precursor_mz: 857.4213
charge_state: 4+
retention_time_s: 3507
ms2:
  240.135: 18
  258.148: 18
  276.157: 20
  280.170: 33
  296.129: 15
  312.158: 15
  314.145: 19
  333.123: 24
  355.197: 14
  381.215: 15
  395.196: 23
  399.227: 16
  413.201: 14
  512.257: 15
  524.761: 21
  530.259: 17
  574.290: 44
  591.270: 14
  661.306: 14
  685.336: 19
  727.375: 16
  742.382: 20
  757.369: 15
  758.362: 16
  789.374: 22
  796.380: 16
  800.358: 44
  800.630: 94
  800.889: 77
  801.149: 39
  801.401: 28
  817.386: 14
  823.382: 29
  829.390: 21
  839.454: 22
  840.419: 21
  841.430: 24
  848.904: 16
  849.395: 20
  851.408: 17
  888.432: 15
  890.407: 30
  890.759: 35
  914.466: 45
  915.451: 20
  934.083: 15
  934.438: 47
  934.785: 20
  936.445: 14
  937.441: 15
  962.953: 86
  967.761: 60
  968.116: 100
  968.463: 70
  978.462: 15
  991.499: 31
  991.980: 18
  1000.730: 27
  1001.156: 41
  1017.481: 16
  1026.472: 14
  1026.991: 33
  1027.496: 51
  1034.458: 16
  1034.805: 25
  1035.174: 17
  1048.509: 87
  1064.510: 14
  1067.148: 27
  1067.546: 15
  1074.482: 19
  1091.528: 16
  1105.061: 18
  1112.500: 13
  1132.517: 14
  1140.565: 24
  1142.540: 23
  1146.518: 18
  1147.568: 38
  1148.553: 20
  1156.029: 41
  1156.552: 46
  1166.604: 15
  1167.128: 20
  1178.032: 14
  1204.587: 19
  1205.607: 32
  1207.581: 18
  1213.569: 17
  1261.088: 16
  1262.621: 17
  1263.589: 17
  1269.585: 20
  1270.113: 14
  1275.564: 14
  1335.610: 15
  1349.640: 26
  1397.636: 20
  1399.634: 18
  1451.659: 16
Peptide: IDPTVTMMQVEEKPDVTYSDVGGC[+57.0215]KEQIEK
Estimated confidence: confident
Alternative assignments: n/a
Mods: carbamidomethylation on C24 | Theoretical neutral mass: 3425.6041 Da | Matched intensity: 30% | Backbone bonds with an ion: 15 of 29 | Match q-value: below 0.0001 | Protein: 26S proteasome regulatory subunit 7 (PSMC2, P35998) | Position in protein: 157-186 | Organism: Homo sapiens
Peaks accounted for:
258.15	y(2)-H2O
276.16	y(2)
312.16	y(7)^3
355.20	int EKP
413.20	int DPTV
524.76	y(9)^2
530.26	int PTVTM
574.29	y(10)^2
661.31	int PTVTMM
758.36	b(7)
848.90	b(15)-H2O^2
849.40	b(15)-NH3^2
890.41	y(23)^3
934.08	y(24)^3
962.95	y(17)^2
991.50	y(8)
1017.48	b(9)
1026.99	y(18)^2
1027.50	y(18)^2 M+1
1048.51	y(9)
1074.48	b(19)-NH3^2
1091.53	y(19)^2
1147.57	y(10)
1156.03	y(20)^2
1261.09	y(22)-NH3^2
1262.62	y(11)
1269.59	y(22)^2
1349.64	y(12)

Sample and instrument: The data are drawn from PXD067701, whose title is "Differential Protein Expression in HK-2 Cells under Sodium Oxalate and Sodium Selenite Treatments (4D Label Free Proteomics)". Sample origin: Homo sapiens. Conditions of this sample: strain: HK-2; material: cells. Digestion: trypsin. Setup: Q Exactive, HCD.